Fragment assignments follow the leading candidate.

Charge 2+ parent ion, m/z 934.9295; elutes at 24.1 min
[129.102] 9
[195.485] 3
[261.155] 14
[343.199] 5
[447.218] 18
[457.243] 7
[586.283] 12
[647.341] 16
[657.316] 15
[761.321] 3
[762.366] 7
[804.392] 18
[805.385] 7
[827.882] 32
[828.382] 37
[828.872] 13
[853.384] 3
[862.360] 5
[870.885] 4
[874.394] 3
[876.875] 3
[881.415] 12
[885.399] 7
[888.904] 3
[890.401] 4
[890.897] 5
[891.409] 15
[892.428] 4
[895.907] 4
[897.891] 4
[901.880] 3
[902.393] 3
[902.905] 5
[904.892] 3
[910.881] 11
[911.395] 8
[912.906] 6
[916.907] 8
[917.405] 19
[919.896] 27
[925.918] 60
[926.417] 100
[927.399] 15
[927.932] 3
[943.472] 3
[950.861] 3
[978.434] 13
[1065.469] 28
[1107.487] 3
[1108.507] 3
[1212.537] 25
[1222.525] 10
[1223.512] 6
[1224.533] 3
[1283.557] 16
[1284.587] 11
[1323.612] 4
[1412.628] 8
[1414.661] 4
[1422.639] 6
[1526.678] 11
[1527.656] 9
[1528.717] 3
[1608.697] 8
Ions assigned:
ion	m/z
prec-NH3++	926.42
prec-H2O++	925.92
y15++ isotope	828.38
y15++	827.88
y10	1065.47
y11	1212.54
y4	447.22
b7	804.39
y12	1283.56
y6	647.34
b6	657.32
b8	891.41
y2	261.16
b9	978.43
b5	586.28
y14	1526.68
b11	1222.53
y1-H2O	129.10
b15	1608.70
y13	1412.63
y16++	885.40
b4	457.24
y7	762.37
b13	1422.64
b3	343.20
y16-NH3++	876.88
b8-NH3	874.39
b10	1107.49
Peptide: VDKNEAFSSEDSLGENK
Certainty: 0.99
Competing matches: n/a
Modifications: none | Formula: C77H121N21O33 | Precursor mass error: +0.5 ppm | Backbone bonds with an ion: 13 of 16

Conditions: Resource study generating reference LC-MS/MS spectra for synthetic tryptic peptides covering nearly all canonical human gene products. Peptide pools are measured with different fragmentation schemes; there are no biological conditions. The sample: run type: standard. Fragmentation was carried out by HCD. Origin: chemical peptide synthesis.